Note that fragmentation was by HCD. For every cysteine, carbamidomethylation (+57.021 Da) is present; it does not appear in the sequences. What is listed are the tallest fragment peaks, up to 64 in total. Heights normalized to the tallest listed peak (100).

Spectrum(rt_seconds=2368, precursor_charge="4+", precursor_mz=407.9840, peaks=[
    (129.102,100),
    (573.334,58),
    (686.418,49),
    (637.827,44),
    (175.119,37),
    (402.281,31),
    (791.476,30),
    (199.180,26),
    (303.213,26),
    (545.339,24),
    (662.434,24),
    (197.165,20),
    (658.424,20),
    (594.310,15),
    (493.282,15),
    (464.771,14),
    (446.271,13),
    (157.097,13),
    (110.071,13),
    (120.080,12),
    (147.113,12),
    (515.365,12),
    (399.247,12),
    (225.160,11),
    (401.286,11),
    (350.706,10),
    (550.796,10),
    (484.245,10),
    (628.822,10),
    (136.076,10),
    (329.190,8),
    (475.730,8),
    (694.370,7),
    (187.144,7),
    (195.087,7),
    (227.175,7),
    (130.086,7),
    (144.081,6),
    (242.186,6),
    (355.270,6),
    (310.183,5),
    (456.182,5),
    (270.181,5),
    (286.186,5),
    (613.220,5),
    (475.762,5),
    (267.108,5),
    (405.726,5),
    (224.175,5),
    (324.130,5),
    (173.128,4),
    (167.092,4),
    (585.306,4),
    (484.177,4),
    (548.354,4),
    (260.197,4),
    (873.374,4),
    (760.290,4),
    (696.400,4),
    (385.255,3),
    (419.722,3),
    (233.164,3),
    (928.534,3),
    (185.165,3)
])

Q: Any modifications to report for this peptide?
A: No, none to report.

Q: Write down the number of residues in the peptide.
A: The peptide has 14 residues.

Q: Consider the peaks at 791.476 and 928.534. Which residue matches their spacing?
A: Gap of 137.058 observed, consistent with residue mass 137.059 for histidine (H).

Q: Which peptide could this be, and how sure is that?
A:
#1 KLISSDGHEFIVKR (confidence 99%)

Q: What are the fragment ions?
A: 175.119 is y1, 303.213 is y2, 402.281 is y3, 515.365 is y4, 662.434 is y5, 791.476 is y6, 928.534 is y7, 464.771 is y7^2, 310.183 is y7^3, 493.282 is y8^2, 329.190 is y8^3, 550.796 is y9^2, 594.310 is y10^2, 637.827 is y11^2, 694.370 is y12^2, 242.186 is b2, 355.270 is b3, 419.722 is b8^2, 484.245 is b9^2, 286.186 is y2-NH3, 385.255 is y3-NH3, 585.306 is y10-H2O^2, 628.822 is y11-H2O^2, 224.175 is b2-H2O, 225.160 is b2-NH3, 475.730 is b9-NH3^2, 167.092 is int. GH-CO, 195.087 is int. GH, 199.180 is int. LI-CO, 227.175 is int. LI, 267.108 is int. HE, 324.130 is int. GHE, 110.071 is immonium H, 120.080 is immonium F